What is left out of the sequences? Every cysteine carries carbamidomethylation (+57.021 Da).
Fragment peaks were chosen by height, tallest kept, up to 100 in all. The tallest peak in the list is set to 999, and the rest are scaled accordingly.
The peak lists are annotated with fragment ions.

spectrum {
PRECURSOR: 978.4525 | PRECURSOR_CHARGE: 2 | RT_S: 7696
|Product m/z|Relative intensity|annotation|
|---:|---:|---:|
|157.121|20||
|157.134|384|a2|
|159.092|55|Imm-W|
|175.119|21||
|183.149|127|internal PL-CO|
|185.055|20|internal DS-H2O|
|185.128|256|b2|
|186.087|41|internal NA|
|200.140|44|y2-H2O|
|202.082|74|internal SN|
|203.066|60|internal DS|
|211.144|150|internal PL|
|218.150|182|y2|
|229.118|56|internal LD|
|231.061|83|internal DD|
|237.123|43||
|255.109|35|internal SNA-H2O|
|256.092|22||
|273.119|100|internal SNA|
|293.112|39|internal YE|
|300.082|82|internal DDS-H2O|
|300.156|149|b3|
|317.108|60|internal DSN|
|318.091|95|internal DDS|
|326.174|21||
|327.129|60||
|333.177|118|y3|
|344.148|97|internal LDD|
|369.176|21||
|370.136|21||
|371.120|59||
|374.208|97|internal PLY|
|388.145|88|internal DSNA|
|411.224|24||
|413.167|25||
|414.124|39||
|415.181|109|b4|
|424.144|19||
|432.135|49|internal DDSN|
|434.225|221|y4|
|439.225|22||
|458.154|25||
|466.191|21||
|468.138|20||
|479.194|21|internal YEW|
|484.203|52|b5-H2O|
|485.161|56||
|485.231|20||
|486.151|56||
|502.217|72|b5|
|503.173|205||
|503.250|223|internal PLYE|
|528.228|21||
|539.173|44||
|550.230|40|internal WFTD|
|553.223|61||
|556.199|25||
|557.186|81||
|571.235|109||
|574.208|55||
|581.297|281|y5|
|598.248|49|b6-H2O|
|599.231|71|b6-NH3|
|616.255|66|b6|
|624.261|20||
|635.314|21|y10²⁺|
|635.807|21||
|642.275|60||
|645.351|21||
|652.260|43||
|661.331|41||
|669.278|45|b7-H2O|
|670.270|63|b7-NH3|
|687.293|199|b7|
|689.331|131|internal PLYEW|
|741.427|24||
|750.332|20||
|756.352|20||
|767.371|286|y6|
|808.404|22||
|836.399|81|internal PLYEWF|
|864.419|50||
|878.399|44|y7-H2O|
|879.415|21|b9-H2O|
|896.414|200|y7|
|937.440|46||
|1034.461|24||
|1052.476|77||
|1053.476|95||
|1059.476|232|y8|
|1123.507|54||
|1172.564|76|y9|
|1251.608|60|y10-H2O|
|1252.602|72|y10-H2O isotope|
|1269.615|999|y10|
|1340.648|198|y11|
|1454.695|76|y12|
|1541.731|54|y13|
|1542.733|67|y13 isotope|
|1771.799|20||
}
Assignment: ALDDSNAPLYEWFTDAK
How sure: 0.99
Modified residues: none; Monoisotopic mass: 1954.8949 Da; Mass error: -2.3 ppm; Backbone bonds with an ion: 14 of 16; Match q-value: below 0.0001; Taxon: Ruegeria pomeroyi; Measured neutral mass: 1954.890 Da; Stretches of unproven order: A1-L2, A16-K17

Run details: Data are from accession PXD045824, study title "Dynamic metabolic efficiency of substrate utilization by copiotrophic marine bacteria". Organisms in this study: Alteromonas macleodii and Ruegeria pomeroyi DSS-3. Sample details: strain: DSS-3; material: cells; medium: acetate. The proteins were cleaved with trypsin. Source instrument: Orbitrap Fusion.